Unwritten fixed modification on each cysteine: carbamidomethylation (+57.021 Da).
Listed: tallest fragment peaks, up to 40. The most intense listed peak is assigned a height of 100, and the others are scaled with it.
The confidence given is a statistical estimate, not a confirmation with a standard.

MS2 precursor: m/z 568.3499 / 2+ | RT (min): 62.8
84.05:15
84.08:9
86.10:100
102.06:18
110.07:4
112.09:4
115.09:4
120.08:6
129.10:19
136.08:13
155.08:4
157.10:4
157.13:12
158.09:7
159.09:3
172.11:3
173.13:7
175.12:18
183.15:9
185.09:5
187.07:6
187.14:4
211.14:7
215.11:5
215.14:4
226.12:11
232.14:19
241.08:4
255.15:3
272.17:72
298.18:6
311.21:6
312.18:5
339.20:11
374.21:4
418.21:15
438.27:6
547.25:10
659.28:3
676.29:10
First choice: LPGALVVVDPR (fairly high)
Chemical formula: C52H90N14O14 | Theoretical neutral mass: 1134.6761 Da | Bond coverage: 4 of 10 | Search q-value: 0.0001 | Protein: Small ribosomal subunit protein uS2 (rpsB, Q1Q2J5) | Location: 157-167 | Taxon: Kuenenia stuttgartiensis | Observed mass: 1134.685 Da | Order taken from the database: L1-P2, G3-A4, L5-D9
Peaks accounted for:
86.10 imm L/I
112.09 imm R-NH3
155.08 int PG
158.09 y1-NH3
175.12 y1
183.15 a2
211.14 b2
226.12 int PGA
255.15 y2-NH3
272.17 y2
311.21 a4
339.20 b4
438.27 int PGALV
Likely also present: SPIYYAAGSIEEGEGR [z=3] - b2 185.09, y2 232.14, b3 298.18, y4 418.21, y5 547.25, y6 676.29

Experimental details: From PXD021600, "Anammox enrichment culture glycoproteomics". The study's record names Candidatus Kuenenia stuttgartensis and Candidatus Brocadia sapporoensis. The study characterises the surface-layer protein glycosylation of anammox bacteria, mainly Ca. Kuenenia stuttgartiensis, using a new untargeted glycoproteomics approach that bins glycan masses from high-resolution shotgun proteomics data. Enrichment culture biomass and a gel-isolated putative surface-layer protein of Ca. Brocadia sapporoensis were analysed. Conditions of this sample: material: enrichment culture biomass. Proteolytic enzyme: trypsin. How were the spectra acquired? On Q Exactive, using HCD.